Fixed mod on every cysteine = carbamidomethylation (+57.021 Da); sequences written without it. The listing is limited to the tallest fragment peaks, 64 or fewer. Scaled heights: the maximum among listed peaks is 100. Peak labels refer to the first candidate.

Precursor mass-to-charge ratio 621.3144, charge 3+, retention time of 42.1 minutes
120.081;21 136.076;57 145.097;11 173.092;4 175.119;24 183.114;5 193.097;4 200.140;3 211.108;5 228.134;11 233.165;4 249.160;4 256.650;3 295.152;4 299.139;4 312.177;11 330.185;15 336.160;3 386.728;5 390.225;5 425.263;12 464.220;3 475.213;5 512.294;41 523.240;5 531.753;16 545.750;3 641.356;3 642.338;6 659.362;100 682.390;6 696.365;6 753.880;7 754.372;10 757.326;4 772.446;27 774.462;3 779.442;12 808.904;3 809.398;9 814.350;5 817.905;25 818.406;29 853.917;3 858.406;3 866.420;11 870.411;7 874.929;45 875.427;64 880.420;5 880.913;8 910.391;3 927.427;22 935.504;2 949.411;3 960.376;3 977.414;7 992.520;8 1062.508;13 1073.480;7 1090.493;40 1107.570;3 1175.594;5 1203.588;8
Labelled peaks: 120.081 = F immonium, 136.076 = Y immonium, 175.119 = y1, 200.140 = a2, 211.108 = b2-17, 228.134 = b2, 256.650 = y4^2+, 295.152 = y2-17, 312.177 = y2, 330.185 = y5^2+, 386.728 = y6^2+, 425.263 = y3, 464.220 = b8^2+, 512.294 = y4, 545.750 = b9^2+, 641.356 = y5-18, 642.338 = y5-17, 659.362 = y5, 696.365 = y11^2+, 753.880 = y12^2+, 772.446 = y6, 808.904 = y13-18^2+, 809.398 = y13-17^2+, 817.905 = y13^2+, 818.406 = y13^2+ M+1, 866.420 = y14-17^2+, 870.411 = b7, 874.929 = y14^2+, 875.427 = y14^2+ M+1, 910.391 = b8-17, 927.427 = b8, 935.504 = y7, 992.520 = y8, 1090.493 = b9, 1107.570 = y9, 1203.588 = b10
Hits:
* INQDRQDGYIFSLHR [99%]
Mods: none
Calculated mass: 1860.9231 Da
Precursor mass error: -0.9 ppm
Share of listed intensity explained: 79%
Cleavages seen: 13 of 14
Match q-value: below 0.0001
Measured neutral mass: 1860.921 Da

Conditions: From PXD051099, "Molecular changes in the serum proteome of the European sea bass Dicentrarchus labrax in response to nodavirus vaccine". Sample source (organism): Dicentrarchus labrax. Protease used: trypsin. The data come from Orbitrap Exploris 480.